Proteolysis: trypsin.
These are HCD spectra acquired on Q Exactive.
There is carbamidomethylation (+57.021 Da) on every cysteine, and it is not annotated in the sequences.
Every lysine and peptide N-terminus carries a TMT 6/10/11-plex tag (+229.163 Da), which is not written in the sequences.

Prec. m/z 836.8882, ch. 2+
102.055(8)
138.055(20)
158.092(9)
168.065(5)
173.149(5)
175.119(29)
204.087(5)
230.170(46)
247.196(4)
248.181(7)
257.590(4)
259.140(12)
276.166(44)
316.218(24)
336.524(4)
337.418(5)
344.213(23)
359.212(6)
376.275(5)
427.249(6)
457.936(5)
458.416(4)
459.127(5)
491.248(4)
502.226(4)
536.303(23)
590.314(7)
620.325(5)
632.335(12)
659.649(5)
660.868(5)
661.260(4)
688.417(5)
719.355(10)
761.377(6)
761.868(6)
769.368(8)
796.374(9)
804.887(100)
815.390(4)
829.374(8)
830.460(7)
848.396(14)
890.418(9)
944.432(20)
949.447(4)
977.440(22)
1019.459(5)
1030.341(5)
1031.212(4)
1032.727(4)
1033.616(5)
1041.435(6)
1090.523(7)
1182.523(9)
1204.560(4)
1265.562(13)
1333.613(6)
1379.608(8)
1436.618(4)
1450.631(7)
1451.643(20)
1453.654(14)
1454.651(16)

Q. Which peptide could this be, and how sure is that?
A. {"NM[+15.9949]YEEEINETR": 0.99}

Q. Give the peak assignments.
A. y(1) +R 175.119 | y(2) +T 276.166 | y(5) +INE 632.335 | y(6) +E 761.377 | y(7) +E 890.418 | y(8) +E 1019.459 | y(9) +Y 1182.523 | b(1) +N 344.213 | b(2) +M[+15.9949] 491.248 | b(6) 1041.435 | y(1)-NH3 158.092 | y(2)-NH3 259.140 | y(4)-NH3 502.226 | y(10)-CH4SO 1265.562 | b(2)-CH4SO 427.249 | b(3)-CH4SO 590.314 | b(4)-CH4SO 719.355 | b(5)-CH4SO 848.396 | b(6)-CH4SO 977.440 | b(7)-CH4SO 1090.523 | b(8)-CH4SO 1204.560 | b(9)-CH4SO 1333.613 | b(9)-H2O 1379.608 | a(1) 316.218 | precursor-CH4SO²⁺ 804.887 | imm. E 102.055 | cleaved tag 230.170

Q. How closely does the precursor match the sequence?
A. The deviation from the calculated m/z of 836.8879 is +0.3 ppm.

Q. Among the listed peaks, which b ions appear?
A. b1, b2 and b6.

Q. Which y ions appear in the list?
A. y1, y2, y5, y6, y7, y8 and y9.

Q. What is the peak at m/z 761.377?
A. m/z 761.377 is labelled y(6), which refers to the last 6 residues (EINETR), charge 1+.